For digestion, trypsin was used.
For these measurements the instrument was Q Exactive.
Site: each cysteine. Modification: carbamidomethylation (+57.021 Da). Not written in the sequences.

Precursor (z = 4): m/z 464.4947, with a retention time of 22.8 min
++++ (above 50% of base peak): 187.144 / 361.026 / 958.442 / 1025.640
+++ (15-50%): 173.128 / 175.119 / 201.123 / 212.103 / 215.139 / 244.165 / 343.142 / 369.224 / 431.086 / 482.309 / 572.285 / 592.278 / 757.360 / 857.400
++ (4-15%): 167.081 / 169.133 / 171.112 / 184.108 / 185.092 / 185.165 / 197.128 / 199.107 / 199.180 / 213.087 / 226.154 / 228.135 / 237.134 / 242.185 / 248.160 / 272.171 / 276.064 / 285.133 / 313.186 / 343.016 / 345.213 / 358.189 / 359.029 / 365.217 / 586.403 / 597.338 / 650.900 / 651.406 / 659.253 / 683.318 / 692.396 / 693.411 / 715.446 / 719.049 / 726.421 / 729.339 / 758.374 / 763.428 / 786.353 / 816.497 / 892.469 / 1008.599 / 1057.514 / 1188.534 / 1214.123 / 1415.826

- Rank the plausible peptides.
  TLLKPNMVTAGHSCPTK - 0.99

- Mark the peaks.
  a2 187.144
b2-H2O 197.128
b2 215.139
y2 248.160
internal PNM 343.142
y3 345.213
y5 592.278
y6 729.339
y7 786.353
y8 857.400
y9 958.442
y10 1057.514
y11 1188.534

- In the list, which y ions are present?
  y2, y3, y5, y6, y7, y8, y9, y10 and y11.

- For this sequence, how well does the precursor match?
  Since the calculated m/z is 464.4946, the error works out to +0.3 ppm.

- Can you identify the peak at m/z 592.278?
  The ion y5 gives the peak at m/z 592.278; it corresponds to the last 5 residues (SCPTK), charge 1+.